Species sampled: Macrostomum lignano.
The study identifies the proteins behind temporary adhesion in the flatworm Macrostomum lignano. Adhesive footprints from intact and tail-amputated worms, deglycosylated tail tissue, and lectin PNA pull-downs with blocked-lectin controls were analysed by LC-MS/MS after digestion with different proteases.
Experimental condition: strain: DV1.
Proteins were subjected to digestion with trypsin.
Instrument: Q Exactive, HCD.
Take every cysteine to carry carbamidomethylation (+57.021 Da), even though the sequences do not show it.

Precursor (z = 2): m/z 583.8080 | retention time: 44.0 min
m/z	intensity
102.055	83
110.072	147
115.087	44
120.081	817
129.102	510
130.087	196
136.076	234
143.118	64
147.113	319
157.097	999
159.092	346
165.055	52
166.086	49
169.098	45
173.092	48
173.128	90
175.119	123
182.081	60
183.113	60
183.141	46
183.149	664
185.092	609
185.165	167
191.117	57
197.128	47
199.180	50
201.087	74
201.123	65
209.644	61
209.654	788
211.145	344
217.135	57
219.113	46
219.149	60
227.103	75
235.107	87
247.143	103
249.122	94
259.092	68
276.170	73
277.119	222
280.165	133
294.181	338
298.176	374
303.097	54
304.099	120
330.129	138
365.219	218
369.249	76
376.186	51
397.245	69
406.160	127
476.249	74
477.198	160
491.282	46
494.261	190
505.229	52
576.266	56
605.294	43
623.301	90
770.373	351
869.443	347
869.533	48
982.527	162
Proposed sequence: SPIVFEEAFK, 0.99
Elemental formula: C56H83N11O16
Calculated mass: 1165.6019 Da
Mass error: -0.4 ppm
Annotated peaks:
102.055,imm(E)
120.081,imm(F)
129.102,y1-H2O
130.087,y1-NH3
147.113,y1
157.097,a2
173.092,EA-CO internal
183.149,PI-CO internal
185.092,b2
191.117,AF-CO internal
201.087,EA internal
211.145,PI internal
219.113,AF internal
219.149,VF-CO internal
247.143,VF internal
249.122,FE-CO internal
259.092,EE internal
276.170,y2-H2O
277.119,FE internal
280.165,b3-H2O
294.181,y2
298.176,b3
330.129,EEA internal
365.219,y3
369.249,a4
376.186,VFE internal
397.245,b4
406.160,FEE internal
476.249,y4-H2O
477.198,FEEA internal
494.261,y4
505.229,VFEE internal
605.294,y5-H2O
623.301,y5
770.373,y6
869.443,y7
982.527,y8